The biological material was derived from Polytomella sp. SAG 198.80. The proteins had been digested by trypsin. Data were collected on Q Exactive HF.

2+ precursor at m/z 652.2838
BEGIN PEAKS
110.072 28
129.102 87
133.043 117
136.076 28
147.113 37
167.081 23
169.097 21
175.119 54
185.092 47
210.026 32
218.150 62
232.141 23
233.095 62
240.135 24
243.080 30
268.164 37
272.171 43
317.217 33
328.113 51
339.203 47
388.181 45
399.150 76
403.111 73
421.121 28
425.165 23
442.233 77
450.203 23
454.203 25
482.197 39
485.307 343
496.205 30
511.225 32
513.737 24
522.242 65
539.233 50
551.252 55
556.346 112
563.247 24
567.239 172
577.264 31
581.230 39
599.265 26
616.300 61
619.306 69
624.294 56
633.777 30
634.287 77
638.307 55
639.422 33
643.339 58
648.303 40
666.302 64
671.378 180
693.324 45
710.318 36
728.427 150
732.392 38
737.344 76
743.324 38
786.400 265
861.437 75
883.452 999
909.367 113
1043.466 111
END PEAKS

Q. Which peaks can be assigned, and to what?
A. 147.11: y1 +K | 218.15: y2 +A | 317.22: y3 +V | 485.31: y5 +PA | 556.35: y6 +A | 671.38: y7 +D | 786.40: y8 +D | 883.45: y9 +P | 442.23: y9 2+ | 522.24: y10 2+ +C[+57.0215] | 421.12: b3 +EMC[+57.0215] | 129.10: y1-H2O | 513.74: y10-NH3 2+ | 243.08: b2-H2O | 403.11: b3-H2O | 233.10: a2 | 169.10: AP internal | 240.14: APA internal | 268.16: PAV internal | 328.11: PDD internal | 339.20: APAV internal | 399.15: PDDA internal | 496.21: PDDAP internal | 567.24: PDDAPA internal | 133.04: imm(C(cam))

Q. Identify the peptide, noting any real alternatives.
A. {"EMC[+57.0215]PDDAPAVAK": 0.99}

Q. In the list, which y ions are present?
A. y1, y2, y3, y5, y6, y7, y8, y9 and y10.

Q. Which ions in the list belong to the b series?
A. b3.

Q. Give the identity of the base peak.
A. The identity of the m/z 883.452 peak is y9: the last 9 residues (PDDAPAVAK), charge 1+.

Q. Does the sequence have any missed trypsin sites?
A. No site was missed.